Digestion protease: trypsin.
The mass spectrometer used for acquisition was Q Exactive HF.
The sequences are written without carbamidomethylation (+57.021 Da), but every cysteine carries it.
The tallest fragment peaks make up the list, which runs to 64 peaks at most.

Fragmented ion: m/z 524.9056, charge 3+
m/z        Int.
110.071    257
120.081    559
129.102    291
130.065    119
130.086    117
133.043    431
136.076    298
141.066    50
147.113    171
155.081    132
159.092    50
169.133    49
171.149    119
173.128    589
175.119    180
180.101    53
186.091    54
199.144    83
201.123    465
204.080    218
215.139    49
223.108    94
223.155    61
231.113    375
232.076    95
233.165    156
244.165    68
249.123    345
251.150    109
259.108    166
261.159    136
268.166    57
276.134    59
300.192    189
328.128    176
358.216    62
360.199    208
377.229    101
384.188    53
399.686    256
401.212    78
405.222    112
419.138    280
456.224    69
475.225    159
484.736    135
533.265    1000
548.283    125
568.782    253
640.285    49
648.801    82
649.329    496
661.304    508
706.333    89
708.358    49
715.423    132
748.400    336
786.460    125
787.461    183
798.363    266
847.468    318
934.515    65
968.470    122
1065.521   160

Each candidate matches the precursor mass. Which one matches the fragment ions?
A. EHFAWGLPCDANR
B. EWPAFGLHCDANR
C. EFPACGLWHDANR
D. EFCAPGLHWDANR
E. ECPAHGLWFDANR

Answer: D
A count of matched b and y ions gives 3 for A, 3 for B, 9 for C, 13 for D and 3 for E.

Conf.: almost certain
Marked peaks: {"533.265": "y9 2+", "120.081": "imm(F)", "661.304": "y5", "133.043": "imm(C(cam))", "249.123": "a2", "419.138": "b3-H2O", "798.363": "y6", "110.071": "imm(H)", "399.686": "y6 2+", "568.782": "y10 2+", "204.080": "int. CA-CO", "360.199": "y3", "175.119": "y1", "259.108": "b2-H2O", "1065.521": "y9", "475.225": "y4", "484.736": "y8 2+", "155.081": "int. PG", "968.470": "y8", "405.222": "int. PGLH", "251.150": "int. LH", "232.076": "int. CA", "706.333": "int. PGLHWD", "648.801": "y11 2+", "456.224": "y7 2+", "223.155": "int. LH-CO", "268.166": "int. PGL", "159.092": "imm(W)", "640.285": "y11-NH3 2+"}